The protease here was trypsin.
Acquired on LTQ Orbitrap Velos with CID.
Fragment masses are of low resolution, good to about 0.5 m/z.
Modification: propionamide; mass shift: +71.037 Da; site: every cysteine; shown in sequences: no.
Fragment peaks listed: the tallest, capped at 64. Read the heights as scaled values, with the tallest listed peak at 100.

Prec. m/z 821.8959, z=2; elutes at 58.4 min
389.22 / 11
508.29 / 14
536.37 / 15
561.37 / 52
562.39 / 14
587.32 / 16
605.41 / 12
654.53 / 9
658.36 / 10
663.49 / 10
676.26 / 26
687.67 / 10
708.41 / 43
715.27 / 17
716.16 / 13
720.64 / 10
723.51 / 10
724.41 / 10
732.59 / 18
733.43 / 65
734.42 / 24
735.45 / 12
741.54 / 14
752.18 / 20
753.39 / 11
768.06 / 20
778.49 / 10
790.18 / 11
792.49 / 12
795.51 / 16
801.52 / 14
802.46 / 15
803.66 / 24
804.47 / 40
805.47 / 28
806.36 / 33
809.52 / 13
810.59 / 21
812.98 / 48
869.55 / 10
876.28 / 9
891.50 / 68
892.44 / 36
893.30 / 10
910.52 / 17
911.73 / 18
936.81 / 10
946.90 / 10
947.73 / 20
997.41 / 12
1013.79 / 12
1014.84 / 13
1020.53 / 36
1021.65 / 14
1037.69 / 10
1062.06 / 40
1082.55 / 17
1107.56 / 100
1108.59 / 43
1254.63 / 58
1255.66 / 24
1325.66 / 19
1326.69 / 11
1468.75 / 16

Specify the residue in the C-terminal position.
Arginine, R.

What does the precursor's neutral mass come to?
Neutral mass: 1641.777 Da; formula: (m/z − 1.00728) × 2.

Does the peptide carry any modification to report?
The answer is no.

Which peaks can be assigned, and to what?
y4 561.37, y5 676.26, y6 733.43, y8 891.50, y9 1020.53, y10 1107.56, y11 1254.63, y12 1325.66, y12^2 663.49, b4 389.22, b5 536.37, b9 910.52, b11 1082.55, b14 1468.75, y5-H2O 658.36, y7-H2O 802.46, b6-H2O 605.41, a5 508.29, prec-H2O^2 812.98, y4 13C 562.39, y8 13C 892.44, y9 13C 1021.65, y10 13C 1108.59, y11 13C 1255.66, y12 13C 1326.69

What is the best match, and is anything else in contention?
* FGIAFSEASGDCLVR: 99%

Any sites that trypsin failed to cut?
Zero.

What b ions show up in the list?
b4, b5, b9, b11 and b14.